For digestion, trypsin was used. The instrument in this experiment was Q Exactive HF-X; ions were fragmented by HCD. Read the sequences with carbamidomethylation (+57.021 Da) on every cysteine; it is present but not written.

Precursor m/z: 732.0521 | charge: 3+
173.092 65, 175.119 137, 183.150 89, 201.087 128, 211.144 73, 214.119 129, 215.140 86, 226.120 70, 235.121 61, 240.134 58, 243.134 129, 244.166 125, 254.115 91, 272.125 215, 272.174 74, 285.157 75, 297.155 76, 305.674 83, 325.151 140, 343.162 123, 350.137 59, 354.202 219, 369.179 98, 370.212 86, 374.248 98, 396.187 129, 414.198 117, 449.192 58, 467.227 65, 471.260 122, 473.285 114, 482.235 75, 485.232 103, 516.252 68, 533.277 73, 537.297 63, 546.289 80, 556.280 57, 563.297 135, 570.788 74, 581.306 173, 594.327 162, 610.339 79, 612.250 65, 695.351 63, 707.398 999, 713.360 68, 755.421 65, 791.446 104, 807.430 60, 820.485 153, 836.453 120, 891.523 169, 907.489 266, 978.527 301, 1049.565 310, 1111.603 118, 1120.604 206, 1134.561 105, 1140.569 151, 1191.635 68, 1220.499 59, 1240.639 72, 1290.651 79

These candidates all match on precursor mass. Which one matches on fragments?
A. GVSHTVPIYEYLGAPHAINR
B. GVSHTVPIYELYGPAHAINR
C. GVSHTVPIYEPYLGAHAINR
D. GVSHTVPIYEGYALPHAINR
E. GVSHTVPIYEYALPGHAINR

D - GVSHTVPIYEGYALPHAINR. Counting the matched b and y ions gives 13 for A, 11 for B, 11 for C, 17 for D and 11 for E.

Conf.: 99%
Annotated peaks:
y1 175.119
y4 473.285
y5 610.339
y5^2+ 305.674
y6 707.398
y6^2+ 354.202
y7 820.485
y8 891.523
y10 1111.603
y11 1240.639
y14^2+ 807.430
y16^2+ 907.489
b5 482.235
b6 581.306
b8 791.446
b11 1140.569
b11^2+ 570.788
b3-H2O 226.120
b6-H2O 563.297
b10-H2O^2+ 533.277
internal PI-CO 183.150
internal PI 211.144
internal PH 235.121
internal YEG 350.137